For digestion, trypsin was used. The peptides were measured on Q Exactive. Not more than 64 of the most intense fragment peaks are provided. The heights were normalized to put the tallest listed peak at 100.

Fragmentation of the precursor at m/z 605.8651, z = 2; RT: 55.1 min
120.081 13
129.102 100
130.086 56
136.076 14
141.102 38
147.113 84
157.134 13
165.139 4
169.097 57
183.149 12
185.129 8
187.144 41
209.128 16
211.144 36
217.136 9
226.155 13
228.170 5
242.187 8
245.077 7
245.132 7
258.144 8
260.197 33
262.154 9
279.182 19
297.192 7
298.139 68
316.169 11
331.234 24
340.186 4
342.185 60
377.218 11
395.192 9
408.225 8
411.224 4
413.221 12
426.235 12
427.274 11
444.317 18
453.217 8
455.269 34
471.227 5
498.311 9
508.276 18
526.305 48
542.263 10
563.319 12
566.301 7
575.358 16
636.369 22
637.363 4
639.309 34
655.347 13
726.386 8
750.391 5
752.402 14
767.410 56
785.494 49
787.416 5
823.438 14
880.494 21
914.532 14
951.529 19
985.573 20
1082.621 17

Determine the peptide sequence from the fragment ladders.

The precursor m/z of 605.8651 at charge 2+ translates to a neutral mass of 1209.716 Da.

In the y series, reading runs from the C-terminus and begins at water plus a proton (19.018):
y1 147.113: +128.095 = K
y2 260.197: +113.084 = L/I
y3 331.234: +71.037 = A
y4 444.317: +113.083 = L/I
y5 575.358: +131.041 = M
y7 785.494: +210.136 = perhaps L/I + P (order unknown)
y8 914.532: +129.038 = E
y9 985.573: +71.041 = A
y10 1082.621: +97.048 = P
Interval from the last y ion to the full peptide (MH+): 128.10 = K

b ladder, read from the N-terminal end, beginning with a proton (1.007):
b2 226.155: +225.148 = perhaps K + P (order unknown)
b3 297.192: +71.037 = A
b4 426.235: +129.043 = E
b6 636.369: +210.134 = perhaps L/I + P (order unknown)
b7 767.410: +131.041 = M
b8 880.494: +113.084 = L/I
b9 951.529: +71.035 = A
Interval from the last b ion to the full peptide (MH+ less H2O): 241.18 = perhaps K + L/I (order unknown)

Partial sequence: KPAE(210.134 Da)MLALK. L = Leu or Ile.

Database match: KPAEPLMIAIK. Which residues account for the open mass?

210.134 Da is PL, whose residues add up to 210.137.
Peptide mass: 1209.716 Da (calculated).

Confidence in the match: 0.99
Peak identities:
y1 +K 147.113
y2 +I 260.197
y3 +A 331.234
y4 +I 444.317
y5 +M 575.358
y7 +PL 785.494
y8 +E 914.532
y9 +A 985.573
y10 +P 1082.621
b2 +KP 226.155
b3 +A 297.192
b4 +E 426.235
b6 +PL 636.369
b7 +M 767.410
b8 +I 880.494
b9 +A 951.529
y1-H2O 129.102
y1-NH3 130.086
y2-H2O 242.187
b2-NH3 209.128
b3-H2O 279.182
b4-H2O 408.225
b7-NH3 750.391
internal-PAE 298.139
internal-MIA 316.169
internal-EPL 340.186
internal-PLM 342.185
internal-PAEP 395.192
internal-AEPL 411.224
internal-PLMI 455.269
internal-EPLM 471.227
internal-PAEPL 508.276
internal-PLMIA 526.305